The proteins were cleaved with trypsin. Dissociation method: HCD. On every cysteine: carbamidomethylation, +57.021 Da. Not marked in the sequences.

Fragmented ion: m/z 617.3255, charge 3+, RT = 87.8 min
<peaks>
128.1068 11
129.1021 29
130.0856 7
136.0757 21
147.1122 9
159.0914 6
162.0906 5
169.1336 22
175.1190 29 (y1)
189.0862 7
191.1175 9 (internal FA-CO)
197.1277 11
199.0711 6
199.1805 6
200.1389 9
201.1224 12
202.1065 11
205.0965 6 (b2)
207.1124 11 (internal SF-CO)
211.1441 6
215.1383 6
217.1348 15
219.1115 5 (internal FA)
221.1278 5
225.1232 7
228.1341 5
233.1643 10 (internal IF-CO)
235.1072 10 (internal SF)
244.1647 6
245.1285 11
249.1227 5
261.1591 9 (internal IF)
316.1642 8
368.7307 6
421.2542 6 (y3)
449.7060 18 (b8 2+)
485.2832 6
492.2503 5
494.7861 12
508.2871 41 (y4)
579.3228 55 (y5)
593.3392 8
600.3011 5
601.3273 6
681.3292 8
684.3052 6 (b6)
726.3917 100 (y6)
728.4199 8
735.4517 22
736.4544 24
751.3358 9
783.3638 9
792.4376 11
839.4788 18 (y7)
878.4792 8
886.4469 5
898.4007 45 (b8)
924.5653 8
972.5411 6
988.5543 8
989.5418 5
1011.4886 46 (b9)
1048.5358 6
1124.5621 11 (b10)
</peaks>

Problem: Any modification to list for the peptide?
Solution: No, nothing to report.

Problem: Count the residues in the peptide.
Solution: 16 amino acid residues.

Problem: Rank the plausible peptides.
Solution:
1. FGVEHNVDIIFASFVR (99%)

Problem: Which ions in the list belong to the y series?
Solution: y1, y3, y4, y5, y6 and y7.

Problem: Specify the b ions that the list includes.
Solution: b2, b6, b8, b9 and b10.

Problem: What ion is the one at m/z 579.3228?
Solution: mz=579.3228; ion=y5; description=the last 5 residues (ASFVR), charge 1+